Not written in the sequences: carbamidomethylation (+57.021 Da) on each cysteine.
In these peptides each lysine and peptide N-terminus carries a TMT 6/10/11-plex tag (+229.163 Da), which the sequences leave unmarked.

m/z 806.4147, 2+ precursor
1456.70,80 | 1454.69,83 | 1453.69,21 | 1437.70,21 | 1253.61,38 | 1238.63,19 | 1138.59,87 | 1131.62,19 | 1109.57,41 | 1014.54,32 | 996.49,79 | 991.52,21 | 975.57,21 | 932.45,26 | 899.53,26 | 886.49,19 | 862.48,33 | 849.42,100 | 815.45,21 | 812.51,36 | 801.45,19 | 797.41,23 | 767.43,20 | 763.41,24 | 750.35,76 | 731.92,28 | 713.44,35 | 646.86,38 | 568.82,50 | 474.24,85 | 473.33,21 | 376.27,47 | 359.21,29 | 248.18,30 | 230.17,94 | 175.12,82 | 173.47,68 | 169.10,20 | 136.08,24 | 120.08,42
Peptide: EDFEVFLQAER
Estimated confidence: secure
PTMs: only the fixed ones
Formula: C70[13C]4H111N16[15N]O23
Monoisotopic mass: 1610.8143 Da
Mass error: +0.3 ppm
Matched intensity: 52%
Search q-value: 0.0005
Protein: UDP-glucose-glycoprotein glucosyltransferase-like protein (CTHT_0048990, G0SB58)
Protein positions: 823-833
Species: Chaetomium thermophilum
Measured neutral mass: 1610.815 Da
What each peak is: 120.08 immonium F, 175.12 y1, 230.17 cleaved tag, 359.21 b1, 474.24 b2, 750.35 b4, 763.41 y6, 797.41 prec-H2O²⁺, 849.42 b5, 862.48 y7, 991.52 y8, 996.49 b6, 1109.57 b7, 1138.59 y9, 1253.61 y10, 1437.70 b10

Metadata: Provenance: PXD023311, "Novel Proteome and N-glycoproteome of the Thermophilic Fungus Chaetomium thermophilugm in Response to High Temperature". The sample is from Thermochaetoides thermophila. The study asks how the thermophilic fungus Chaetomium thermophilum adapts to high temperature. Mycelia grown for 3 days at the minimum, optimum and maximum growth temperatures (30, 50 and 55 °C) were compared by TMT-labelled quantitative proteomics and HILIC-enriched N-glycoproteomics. Recorded for this sample: strain: CGMCC 3.17990; material: mycelium; medium: CCM medium; time: 3 days growth; temperature: 30, 50 and 55 °C mixed in one TMT set; fraction: 5. Cleaved with trypsin. These are HCD spectra acquired on Q Exactive Plus.